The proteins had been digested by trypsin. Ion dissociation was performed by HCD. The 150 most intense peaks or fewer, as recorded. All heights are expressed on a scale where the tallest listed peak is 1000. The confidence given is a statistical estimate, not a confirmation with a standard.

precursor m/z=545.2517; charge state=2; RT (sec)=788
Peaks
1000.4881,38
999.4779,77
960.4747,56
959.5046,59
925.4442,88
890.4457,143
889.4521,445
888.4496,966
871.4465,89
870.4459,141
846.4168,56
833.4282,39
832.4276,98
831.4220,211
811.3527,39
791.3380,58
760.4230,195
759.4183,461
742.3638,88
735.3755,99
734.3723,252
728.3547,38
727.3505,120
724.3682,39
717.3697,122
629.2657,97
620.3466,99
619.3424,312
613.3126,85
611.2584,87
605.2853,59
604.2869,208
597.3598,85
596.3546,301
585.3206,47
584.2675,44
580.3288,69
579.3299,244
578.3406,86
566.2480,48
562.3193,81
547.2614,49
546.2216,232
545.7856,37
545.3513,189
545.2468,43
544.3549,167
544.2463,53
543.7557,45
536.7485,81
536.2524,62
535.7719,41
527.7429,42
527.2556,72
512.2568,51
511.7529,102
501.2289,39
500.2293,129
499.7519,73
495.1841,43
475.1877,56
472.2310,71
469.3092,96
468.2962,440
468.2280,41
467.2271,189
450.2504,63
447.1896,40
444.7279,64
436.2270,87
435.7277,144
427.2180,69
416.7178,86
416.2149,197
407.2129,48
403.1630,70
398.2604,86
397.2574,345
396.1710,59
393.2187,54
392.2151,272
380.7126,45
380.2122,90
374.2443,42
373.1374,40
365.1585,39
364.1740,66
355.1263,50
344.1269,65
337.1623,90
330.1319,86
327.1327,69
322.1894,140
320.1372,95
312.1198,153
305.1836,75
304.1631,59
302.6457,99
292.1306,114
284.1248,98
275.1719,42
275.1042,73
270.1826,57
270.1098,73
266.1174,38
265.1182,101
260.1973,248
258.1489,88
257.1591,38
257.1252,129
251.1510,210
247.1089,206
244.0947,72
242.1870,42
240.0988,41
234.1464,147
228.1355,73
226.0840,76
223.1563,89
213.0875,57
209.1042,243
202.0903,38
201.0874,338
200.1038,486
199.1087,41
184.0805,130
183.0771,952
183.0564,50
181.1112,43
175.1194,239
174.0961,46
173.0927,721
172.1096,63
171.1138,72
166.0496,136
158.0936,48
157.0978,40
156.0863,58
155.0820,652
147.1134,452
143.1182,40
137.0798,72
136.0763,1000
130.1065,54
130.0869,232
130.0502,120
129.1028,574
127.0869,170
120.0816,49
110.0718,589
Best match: ENELHYER
Chance of being right: 99%
Mods: none; Elemental formula: C46H68N14O17; Precursor error: +0.1 ppm; Matched intensity: 15%; Backbone bonds with an ion: 6 of 7; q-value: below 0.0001; Precursor neutral mass: 1088.489 Da; Order taken from the database: E1-N2
Fragment matches: 110.0718 = immonium H, 136.0763 = immonium Y, 137.0798 = immonium Y M+1, 158.0936 = y1-NH3, 175.1194 = y1, 226.0840 = b2-H2O, 244.0947 = b2, 302.6457 = y4++, 304.1631 = y2, 355.1263 = b3-H2O, 373.1374 = b3, 467.2271 = y3, 468.2280 = y3 M+1, 536.2524 = precursor-H2O++, 536.7485 = precursor-NH3++, 604.2869 = y4, 605.2853 = y4 M+1, 717.3697 = y5, 846.4168 = y6